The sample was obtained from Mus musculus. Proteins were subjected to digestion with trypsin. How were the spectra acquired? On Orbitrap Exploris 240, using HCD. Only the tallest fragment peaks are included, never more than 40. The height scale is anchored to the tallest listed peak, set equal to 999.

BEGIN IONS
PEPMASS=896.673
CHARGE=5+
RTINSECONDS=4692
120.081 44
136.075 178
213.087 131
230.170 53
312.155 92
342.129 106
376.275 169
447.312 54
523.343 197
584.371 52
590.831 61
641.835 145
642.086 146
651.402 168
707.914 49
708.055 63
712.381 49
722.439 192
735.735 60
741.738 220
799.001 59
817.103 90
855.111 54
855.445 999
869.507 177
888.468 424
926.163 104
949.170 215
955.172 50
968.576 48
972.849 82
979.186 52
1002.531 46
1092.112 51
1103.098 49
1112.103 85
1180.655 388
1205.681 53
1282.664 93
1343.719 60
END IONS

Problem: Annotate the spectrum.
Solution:
m/z 120.081: imm F
m/z 136.075: imm Y
m/z 213.087: int. PD
m/z 230.170: tag ion
m/z 312.155: int. PDV
m/z 342.129: int. PED
m/z 376.275: y(1)
m/z 523.343: y(2)
m/z 590.831: y(8)++
m/z 651.402: y(3)
m/z 707.914: b(8)++
m/z 708.055: b(14)+++
m/z 722.439: y(4)
m/z 741.738: b(15)+++
m/z 817.103: b(17)+++
m/z 855.445: b(18)+++
m/z 869.507: y(5)
m/z 888.468: b(19)+++
m/z 926.163: b(20)+++
m/z 955.172: b(21)+++
m/z 968.576: y(6)
m/z 1002.531: b(23)+++
m/z 1103.098: b(15)-H2O++
m/z 1112.103: b(15)++
m/z 1180.655: y(8)
m/z 1282.664: b(18)++
m/z 1343.719: y(9)

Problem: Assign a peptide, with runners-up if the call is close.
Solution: {"[TMT6plex]-ELEK[TMT6plex]DLIDRHGEEVTPEDVLSAAMYPDVFAQFK[TMT6plex]": "secure"}

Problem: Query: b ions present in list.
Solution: b8, b14, b15, b17, b18, b19, b20, b21 and b23.

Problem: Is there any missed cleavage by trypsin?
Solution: Missed sites: 2, after K4 and R9.